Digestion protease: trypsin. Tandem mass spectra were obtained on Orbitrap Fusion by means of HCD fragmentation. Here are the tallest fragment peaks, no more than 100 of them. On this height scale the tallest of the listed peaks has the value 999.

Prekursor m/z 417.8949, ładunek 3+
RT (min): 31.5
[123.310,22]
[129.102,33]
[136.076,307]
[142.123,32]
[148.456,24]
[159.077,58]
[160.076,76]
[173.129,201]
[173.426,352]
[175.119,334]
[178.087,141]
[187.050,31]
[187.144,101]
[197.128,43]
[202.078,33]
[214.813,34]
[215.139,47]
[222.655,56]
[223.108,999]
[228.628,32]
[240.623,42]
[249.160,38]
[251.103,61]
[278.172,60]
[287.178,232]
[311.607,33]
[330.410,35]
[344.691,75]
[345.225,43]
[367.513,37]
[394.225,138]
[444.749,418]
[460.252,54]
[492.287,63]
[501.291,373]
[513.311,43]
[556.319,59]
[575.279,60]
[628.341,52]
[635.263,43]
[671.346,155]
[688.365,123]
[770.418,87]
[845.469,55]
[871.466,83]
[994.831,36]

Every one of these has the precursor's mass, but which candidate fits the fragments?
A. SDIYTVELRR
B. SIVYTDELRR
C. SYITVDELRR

SYITVDELRR (C). The b and y ions that match come to 3 for A, 5 for B and 8 for C.

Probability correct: 0.99
Matched peaks:
m/z 136.08: Imm-Y
m/z 175.12: y(1)
m/z 187.14: internal IT-CO
m/z 197.13: internal IT-H2O
m/z 215.14: internal IT
m/z 222.66: y(3)++
m/z 223.11: a(2)
m/z 251.10: b(2)
m/z 278.17: y(4)-H2O++
m/z 287.18: y(4)++
m/z 344.69: y(5)++
m/z 394.23: y(6)++
m/z 444.75: y(7)++
m/z 492.29: y(8)-H2O++
m/z 501.29: y(8)++
m/z 556.32: y(4)-NH3
m/z 671.35: y(5)-NH3
m/z 770.42: y(6)-NH3
m/z 871.47: y(7)-NH3